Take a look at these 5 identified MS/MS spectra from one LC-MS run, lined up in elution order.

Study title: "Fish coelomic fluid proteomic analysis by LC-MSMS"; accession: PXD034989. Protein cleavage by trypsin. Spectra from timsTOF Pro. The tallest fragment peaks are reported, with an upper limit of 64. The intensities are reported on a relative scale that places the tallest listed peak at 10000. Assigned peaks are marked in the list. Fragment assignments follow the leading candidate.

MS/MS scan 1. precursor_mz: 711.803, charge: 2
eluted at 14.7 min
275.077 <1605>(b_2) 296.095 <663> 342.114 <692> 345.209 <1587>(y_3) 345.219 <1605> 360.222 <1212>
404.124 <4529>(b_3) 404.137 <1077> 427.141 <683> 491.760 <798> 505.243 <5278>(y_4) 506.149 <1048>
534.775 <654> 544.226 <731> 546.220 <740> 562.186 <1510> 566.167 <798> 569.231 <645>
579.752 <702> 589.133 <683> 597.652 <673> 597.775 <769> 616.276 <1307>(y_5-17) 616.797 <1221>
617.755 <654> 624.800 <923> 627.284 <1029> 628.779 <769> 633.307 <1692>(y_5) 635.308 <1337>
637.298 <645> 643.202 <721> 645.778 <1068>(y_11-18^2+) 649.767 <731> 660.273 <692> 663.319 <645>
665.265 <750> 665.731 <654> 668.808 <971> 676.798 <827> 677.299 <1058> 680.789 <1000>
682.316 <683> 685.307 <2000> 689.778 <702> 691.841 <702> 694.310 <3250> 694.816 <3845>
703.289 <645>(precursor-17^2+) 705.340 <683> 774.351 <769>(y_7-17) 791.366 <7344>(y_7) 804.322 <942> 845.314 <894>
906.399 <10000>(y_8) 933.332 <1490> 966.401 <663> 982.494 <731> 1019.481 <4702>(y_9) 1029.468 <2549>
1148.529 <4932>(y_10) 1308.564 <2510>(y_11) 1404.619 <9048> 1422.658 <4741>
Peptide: NC[Carbamidomethyl]EIDSAQC[Carbamidomethyl]PTK [very strong]
Mods: carbamidomethylation on C2 and carbamidomethylation on C9; Monoisotopic mass: 1421.5915 Da

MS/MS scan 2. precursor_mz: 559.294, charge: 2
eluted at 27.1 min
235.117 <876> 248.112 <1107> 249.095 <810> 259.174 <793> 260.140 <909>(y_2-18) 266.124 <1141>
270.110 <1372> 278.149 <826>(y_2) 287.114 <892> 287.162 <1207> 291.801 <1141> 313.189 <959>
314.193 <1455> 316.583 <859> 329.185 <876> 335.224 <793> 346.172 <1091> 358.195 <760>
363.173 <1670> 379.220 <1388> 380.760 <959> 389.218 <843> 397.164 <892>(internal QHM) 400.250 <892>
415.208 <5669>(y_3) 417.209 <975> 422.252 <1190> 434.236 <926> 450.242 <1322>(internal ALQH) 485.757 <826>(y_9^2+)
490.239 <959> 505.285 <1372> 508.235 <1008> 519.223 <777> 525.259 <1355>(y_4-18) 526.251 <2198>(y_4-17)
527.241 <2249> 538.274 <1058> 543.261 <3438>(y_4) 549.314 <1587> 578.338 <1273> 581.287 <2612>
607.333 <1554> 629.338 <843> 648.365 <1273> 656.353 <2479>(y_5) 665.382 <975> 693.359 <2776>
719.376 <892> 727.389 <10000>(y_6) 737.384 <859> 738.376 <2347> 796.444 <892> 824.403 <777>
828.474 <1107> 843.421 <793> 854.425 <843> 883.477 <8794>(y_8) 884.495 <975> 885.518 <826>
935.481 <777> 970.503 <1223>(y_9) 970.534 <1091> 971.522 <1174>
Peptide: FSGVALQHMK [very strong]
Mods: none; Monoisotopic mass: 1116.5750 Da

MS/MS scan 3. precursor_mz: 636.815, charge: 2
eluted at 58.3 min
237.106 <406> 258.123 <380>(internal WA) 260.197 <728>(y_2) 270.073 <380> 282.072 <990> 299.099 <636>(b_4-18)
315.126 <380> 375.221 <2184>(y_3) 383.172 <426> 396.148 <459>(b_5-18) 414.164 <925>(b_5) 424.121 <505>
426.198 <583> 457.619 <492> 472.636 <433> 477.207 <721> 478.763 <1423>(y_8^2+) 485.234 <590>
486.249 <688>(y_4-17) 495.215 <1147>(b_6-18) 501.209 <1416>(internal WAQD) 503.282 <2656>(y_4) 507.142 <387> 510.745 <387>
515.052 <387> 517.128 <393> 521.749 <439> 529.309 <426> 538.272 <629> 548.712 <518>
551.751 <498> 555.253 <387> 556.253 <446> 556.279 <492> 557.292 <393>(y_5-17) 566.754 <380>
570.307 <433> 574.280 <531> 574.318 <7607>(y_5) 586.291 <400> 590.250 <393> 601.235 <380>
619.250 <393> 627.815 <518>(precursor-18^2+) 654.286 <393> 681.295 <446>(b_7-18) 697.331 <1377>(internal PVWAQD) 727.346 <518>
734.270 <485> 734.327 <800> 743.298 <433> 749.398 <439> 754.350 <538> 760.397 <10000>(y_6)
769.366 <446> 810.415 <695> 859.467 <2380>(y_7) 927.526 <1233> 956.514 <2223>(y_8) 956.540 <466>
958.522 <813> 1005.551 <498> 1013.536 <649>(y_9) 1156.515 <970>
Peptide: DGSGPVWAQDLK [very strong]
Mods: none; Monoisotopic mass: 1271.6146 Da

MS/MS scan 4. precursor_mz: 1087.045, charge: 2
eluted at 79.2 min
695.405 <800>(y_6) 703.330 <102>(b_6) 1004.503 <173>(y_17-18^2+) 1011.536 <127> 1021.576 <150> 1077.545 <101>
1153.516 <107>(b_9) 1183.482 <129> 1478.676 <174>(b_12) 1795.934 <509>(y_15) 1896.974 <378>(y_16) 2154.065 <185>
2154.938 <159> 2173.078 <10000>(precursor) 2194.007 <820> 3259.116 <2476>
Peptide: FETPLDWTYPLDPKPEPK [strong]
Mods: none; Monoisotopic mass: 2172.0779 Da

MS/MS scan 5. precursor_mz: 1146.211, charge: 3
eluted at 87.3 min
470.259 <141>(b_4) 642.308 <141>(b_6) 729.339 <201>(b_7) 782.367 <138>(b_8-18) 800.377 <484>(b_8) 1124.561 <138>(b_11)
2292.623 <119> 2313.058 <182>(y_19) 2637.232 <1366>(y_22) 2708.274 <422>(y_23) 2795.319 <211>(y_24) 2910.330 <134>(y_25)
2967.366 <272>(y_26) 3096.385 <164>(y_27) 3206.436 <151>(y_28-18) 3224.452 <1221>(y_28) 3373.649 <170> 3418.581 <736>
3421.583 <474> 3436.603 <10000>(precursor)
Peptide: VLQEGDSAPNIADLSTEENHTLYIFGWM[Oxidation]NR [strong]
Mods: oxidation on M28; Monoisotopic mass: 3435.6041 Da